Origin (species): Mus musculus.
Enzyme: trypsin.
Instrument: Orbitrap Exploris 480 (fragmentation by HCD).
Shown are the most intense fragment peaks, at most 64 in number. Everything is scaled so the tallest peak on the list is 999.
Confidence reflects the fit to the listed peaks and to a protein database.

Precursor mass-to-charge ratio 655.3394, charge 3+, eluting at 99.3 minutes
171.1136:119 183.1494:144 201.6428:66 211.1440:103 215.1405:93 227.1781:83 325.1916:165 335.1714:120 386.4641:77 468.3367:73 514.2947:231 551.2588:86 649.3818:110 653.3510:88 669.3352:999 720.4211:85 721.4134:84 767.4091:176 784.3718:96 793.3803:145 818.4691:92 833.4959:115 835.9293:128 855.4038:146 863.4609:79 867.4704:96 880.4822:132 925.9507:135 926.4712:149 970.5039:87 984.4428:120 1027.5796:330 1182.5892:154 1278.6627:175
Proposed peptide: LPGRPLQAFEADPFYSR (good, 90%)
Elemental formula: C91H134N24O25 | Theoretical neutral mass: 1962.9952 Da | Precursor error: +0.6 ppm | Share of listed intensity explained: 45% | Cleavages seen: 7 of 16 | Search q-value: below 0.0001 | Source protein: TRAF-type zinc finger domain-containing protein 1 (Trafd1, Q3UDK1) | Residues: 181-197 | Taxon: Mus musculus | Precursor neutral mass: 1962.996 Da | Order taken from the database: G3-A8, P13-R17
Marked peaks: 669.3352 is y5, 335.1714 is y5^2, 784.3718 is y6, 855.4038 is y7, 984.4428 is y8, 925.9507 is y16^2, 211.1440 is b2, 833.4959 is b8, 1278.6627 is b12-NH3, 183.1494 is a2, 649.3818 is internal-PGRPLQ